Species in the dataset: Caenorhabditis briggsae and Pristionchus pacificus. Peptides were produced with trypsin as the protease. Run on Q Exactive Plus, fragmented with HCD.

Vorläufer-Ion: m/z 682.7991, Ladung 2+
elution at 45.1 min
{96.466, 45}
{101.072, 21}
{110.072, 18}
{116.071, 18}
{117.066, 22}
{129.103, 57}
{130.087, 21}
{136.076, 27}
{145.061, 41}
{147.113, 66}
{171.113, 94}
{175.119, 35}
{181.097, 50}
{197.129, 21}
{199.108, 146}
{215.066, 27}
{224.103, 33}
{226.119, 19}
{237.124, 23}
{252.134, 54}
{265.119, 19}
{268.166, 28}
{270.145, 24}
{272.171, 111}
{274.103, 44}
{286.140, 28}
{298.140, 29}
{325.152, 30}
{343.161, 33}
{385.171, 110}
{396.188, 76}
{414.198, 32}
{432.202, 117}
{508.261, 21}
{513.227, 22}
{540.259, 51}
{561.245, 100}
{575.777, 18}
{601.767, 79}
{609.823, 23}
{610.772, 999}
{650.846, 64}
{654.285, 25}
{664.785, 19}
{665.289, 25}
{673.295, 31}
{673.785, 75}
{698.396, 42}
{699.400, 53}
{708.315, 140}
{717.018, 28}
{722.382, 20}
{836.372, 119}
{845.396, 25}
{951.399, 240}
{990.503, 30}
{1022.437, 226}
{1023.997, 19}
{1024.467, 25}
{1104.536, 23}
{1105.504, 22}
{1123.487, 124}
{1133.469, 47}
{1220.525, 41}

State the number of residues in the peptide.
12 residues in total.

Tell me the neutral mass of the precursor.
It is 1363.584 Da, since (m/z − 1.00728) × 2 gives that value.

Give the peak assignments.
imm. Q 101.072 | a2 117.066 | b2 145.061 | int. PT-CO 171.113 | y1 175.119 | int. PT-H2O 181.097 | int. PT 199.108 | b3-H2O 224.103 | int. PTA-H2O 252.134 | int. PTA 270.145 | y2 272.171 | int. SPT 286.140 | b4-H2O 325.152 | b4 343.161 | int. PTAD 385.171 | b5-H2O 396.188 | b5 414.198 | y3 432.202 | int. PTADQ 513.227 | y4 561.245 | y10-H2O^2 601.767 | y10^2 610.772 | y11^2 654.285 | y5 708.315 | y6 836.372 | y7 951.399 | y8 1022.437 | y9 1123.487

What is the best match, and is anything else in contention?
GSPTADQFEC[Carbamidomethyl]PR [secure]

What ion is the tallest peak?
The ion observed at m/z 610.772 is y10^2. It represents the last 10 residues (PTADQFECPR), charge 2+.

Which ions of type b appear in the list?
b2, b4 and b5.

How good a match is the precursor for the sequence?
The calculated m/z comes out at 682.7986, for an error of +0.7 ppm.

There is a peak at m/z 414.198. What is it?
At m/z 414.198: b5, corresponding to the first 5 residues (GSPTA), charge 1+.